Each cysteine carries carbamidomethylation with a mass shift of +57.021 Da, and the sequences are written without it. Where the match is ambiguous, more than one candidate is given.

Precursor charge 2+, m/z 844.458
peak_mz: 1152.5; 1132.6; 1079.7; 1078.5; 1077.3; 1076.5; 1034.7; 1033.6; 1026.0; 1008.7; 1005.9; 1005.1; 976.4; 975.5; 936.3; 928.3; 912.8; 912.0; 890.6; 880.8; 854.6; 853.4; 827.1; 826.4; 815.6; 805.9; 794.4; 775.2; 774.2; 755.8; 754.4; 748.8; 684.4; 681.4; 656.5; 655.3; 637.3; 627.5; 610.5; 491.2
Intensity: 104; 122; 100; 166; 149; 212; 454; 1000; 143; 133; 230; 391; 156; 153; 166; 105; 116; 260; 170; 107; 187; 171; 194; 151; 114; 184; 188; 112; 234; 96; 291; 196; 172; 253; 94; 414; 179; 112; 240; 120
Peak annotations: y5 610.5, a6 627.5, b6-H2O 637.3, b6 655.3, b6 isotope 656.5, y6 681.4, y7 794.4, y10 1033.6, y10 isotope 1034.7, b11 1078.5, y11 1132.6
Candidates, best first:
#1 TPVEEVPAAIAPFQGR(+6), 0.85
#2 anything else, 0.15
Modifications: a heavy SILAC label on R16
Molecular formula: C70[13C]6H120N20O23
Theoretical neutral mass: 1686.9036 Da
Matched intensity: 40%
Cleavages seen: 5 of 15
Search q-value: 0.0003
Organism: Homo sapiens
Observed mass: 1686.901 Da
Residues the ladder does not order: T1-E5, P7-A9, P12-R16

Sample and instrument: Species sampled: Homo sapiens. Recorded for this sample: strain: Flp-In T-REx 293; material: cells; time: 3 h induction. Enzyme used for proteolysis: trypsin. The spectra were recorded on LTQ Orbitrap Elite. MS2 resolution: low (0.5 m/z tolerance).